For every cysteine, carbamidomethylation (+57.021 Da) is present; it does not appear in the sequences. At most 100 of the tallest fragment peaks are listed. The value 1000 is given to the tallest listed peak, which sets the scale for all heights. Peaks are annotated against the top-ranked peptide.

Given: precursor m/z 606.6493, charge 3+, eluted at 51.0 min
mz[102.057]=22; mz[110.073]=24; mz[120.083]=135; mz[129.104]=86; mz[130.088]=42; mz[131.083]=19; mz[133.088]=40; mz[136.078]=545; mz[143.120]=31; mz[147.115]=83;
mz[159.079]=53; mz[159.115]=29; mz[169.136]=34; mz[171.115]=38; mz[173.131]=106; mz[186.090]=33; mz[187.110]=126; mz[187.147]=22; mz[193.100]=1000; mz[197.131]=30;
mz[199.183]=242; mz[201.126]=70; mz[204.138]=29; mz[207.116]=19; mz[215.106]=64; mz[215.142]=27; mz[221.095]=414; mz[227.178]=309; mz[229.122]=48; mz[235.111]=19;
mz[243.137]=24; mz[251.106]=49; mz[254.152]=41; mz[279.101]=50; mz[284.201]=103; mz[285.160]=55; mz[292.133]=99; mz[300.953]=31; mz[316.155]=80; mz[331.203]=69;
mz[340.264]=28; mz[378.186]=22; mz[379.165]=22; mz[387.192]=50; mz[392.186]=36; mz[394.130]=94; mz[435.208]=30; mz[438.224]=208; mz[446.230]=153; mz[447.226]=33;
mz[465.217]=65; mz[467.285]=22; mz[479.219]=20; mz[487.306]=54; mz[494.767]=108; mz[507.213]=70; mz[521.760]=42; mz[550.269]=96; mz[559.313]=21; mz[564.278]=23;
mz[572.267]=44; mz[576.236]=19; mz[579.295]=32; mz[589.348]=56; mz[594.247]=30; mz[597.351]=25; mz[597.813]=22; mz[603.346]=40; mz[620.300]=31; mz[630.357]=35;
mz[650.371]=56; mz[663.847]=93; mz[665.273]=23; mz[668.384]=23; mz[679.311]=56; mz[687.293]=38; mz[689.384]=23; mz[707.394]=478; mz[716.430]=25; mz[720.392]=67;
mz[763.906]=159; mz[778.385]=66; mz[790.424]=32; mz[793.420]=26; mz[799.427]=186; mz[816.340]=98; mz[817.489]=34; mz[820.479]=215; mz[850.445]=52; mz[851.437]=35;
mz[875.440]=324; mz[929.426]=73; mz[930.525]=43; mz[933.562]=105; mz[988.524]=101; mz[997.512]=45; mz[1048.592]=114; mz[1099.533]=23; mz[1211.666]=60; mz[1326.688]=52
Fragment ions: 147.115 [y1], 331.203 [y3], 487.306 [y4], 650.371 [y5], 707.394 [y6], 820.479 [y7], 933.562 [y8], 467.285 [y8 2+], 1048.592 [y9], 1211.666 [y10], 1326.688 [y11], 663.847 [y11 2+], 720.392 [y12 2+], 763.906 [y13 2+], 799.427 [y14 2+], 221.095 [b2], 292.133 [b3], 379.165 [b4], 129.104 [y1-H2O], 130.088 [y1-NH3], 689.384 [y6-H2O], 597.813 [y10-NH3 2+], 790.424 [y14-H2O 2+], 193.100 [a2], 131.083 [int AS-CO], 143.120 [int IG-CO], 159.079 [int AS], 171.115 [int IG], 173.131 [int SL-CO], 199.183 [int LI-CO], 201.126 [int SL], 207.116 [int YA-CO], 227.178 [int LI], 229.122 [int LD], 235.111 [int YA], 251.106 [int DY-CO], 279.101 [int DY], 284.201 [int LIG], 316.155 [int SLD], 387.192 [int ASLD], 392.186 [int LDY], 394.130 [int DYD], 479.219 [int SLDY], 507.213 [int LDYD], 136.078 [Imm-Y]
Matches:
1. GYASLDYDLIGYRPSK | 0.99
Modifications: none
Formula: C83H124N20O26
Calculated mass: 1816.8996 Da
Neutral mass: 1816.926 Da
Probably mixed in: DVFGYAIPSDK (2+), giving 215.106 [b2], 446.230 [y4], 559.313 [y5], 630.357 [y6], 793.420 [y7], 850.445 [y8], 997.512 [y9]

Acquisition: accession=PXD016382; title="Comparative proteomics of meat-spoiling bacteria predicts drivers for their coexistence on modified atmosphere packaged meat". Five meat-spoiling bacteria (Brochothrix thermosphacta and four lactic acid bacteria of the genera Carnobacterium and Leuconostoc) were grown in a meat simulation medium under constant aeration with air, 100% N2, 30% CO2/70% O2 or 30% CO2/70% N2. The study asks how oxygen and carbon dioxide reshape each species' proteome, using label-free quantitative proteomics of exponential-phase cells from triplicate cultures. Recorded for this sample: material: bacterial cells; medium: meat simulation medium; time: exponential growth phase. The protein sample was treated with trypsin for digestion. Run on Q Exactive HF-X, fragmented with HCD.